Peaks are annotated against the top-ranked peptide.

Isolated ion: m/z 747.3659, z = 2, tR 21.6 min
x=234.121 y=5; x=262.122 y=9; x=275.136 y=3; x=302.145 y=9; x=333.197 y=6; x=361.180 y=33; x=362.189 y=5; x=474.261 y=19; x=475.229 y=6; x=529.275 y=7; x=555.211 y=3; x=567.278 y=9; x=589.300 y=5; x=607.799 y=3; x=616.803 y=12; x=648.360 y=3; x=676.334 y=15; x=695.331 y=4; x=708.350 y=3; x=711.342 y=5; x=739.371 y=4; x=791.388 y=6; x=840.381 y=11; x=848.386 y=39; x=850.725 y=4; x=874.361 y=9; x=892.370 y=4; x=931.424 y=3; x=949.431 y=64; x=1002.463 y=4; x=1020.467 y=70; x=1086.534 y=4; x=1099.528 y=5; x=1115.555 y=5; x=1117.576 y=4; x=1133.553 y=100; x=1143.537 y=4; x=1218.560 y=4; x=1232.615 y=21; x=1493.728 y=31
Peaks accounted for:
589.300,y5+
676.334,y6+
848.386,y8+
949.431,y9+
475.229,y9++
1020.467,y10+
1133.553,y11+
567.278,y11++
1232.615,y12+
616.803,y12++
262.122,b2+
361.180,b3+
474.261,b4+
1099.528,b11+
931.424,y9-H2O+
1002.463,y10-H2O+
1115.555,y11-H2O+
607.799,y12-H2O++
234.121,a2+
333.197,a3+
1493.728,prec+
Candidates: {"NFVLATGDSGHTFK": "99%"}
Modified residues: none; Formula: C67H100N18O21; Calculated mass: 1492.7310 Da; Precursor mass error: -9.2 ppm; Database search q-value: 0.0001; From protein: FAD dependent oxidoreductase domain-containing protein (PDIGIT_LOCUS2574, A0A9W4U5C1); Location: 367-380; Species: Periconia digitata; Precursor neutral mass: 1492.717 Da

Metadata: Sample species: Periconia digitata. Conditions of this sample: strain: Y3 (CNCM I-4278); material: mycelium. Cleaved with trypsin. Measurements were performed with timsTOF Pro as the instrument.